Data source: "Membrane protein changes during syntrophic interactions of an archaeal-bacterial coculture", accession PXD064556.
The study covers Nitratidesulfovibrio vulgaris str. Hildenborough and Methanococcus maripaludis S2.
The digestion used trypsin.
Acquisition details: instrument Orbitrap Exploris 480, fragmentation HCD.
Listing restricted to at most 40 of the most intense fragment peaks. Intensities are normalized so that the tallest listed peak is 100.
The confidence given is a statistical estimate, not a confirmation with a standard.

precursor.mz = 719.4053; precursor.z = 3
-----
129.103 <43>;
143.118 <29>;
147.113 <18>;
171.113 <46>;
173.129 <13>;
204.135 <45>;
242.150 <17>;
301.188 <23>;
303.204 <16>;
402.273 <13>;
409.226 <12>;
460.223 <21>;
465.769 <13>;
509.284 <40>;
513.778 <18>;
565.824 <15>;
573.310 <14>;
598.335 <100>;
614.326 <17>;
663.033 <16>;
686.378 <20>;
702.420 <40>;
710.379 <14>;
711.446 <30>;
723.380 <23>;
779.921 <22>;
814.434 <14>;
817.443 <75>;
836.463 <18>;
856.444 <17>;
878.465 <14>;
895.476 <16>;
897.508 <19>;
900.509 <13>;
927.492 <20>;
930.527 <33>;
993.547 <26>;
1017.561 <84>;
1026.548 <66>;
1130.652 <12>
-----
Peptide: VAADKLIGEEISIDGKDVVGK - secure, 99%
PTMs: none
Formula: C94H162N24O33
Monoisotopic mass: 2155.1736 Da
Explained intensity: 75%
Protein: Selenocysteine-specific elongation factor (selB, Q6LXL4)
Species: Methanococcus maripaludis
Neutral mass: 2155.194 Da
Residues the ladder does not order: G8-E9, G15-D17
Ion assignments: [(147.11, "y1"), (204.14, "y2"), (303.20, "y3"), (402.27, "y4"), (702.42, "y7"), (817.44, "y8"), (409.23, "y8 2+"), (930.53, "y9"), (465.77, "y9 2+"), (1017.56, "y10"), (509.28, "y10 2+"), (1130.65, "y11"), (565.82, "y11 2+"), (723.38, "y14 2+"), (779.92, "y15 2+"), (836.46, "y16 2+"), (900.51, "y17 2+"), (993.55, "y19 2+"), (686.38, "y20 3+"), (171.11, "b2"), (242.15, "b3"), (711.45, "b7"), (897.51, "b9"), (1026.55, "b10"), (513.78, "b10 2+"), (927.49, "b18 2+"), (129.10, "y1-H2O"), (143.12, "a2")]